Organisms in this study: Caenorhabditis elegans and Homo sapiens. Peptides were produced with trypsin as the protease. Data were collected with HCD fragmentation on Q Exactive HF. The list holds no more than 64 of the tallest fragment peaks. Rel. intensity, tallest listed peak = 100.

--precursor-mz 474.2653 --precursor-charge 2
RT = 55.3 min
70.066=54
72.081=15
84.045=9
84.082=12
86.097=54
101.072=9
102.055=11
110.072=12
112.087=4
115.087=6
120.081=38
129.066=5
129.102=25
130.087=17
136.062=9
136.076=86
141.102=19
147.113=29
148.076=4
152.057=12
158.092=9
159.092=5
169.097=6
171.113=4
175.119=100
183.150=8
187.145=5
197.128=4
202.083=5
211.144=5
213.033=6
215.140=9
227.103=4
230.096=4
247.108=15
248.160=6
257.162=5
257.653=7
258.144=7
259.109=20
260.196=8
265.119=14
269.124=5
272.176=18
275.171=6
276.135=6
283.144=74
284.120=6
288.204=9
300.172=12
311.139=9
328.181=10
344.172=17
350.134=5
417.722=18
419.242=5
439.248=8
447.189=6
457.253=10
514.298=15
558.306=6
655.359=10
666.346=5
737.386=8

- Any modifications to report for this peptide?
  No modifications to list.

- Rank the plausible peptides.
  1. LPADYIQK - 0.99

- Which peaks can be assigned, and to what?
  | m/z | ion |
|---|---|
| 70.066 | imm P |
| 84.045 | imm Q-NH3 |
| 84.082 | imm K-NH3 |
| 86.097 | imm L/I |
| 101.072 | imm Q |
| 129.102 | y1-H2O |
| 130.087 | y1-NH3 |
| 136.076 | imm Y |
| 147.113 | y1 |
| 183.150 | a2 |
| 211.144 | b2 |
| 257.162 | y2-H2O |
| 258.144 | y2-NH3 |
| 275.171 | y2 |
| 350.134 | internal ADY |
| 417.722 | y7++ |
| 447.189 | internal PADY |
| 666.346 | y5 |
| 737.386 | y6 |

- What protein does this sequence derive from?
  gamma-glutamylcyclotransferase (C44B7.7, Q18596, Caenorhabditis elegans), residues 152 to 159.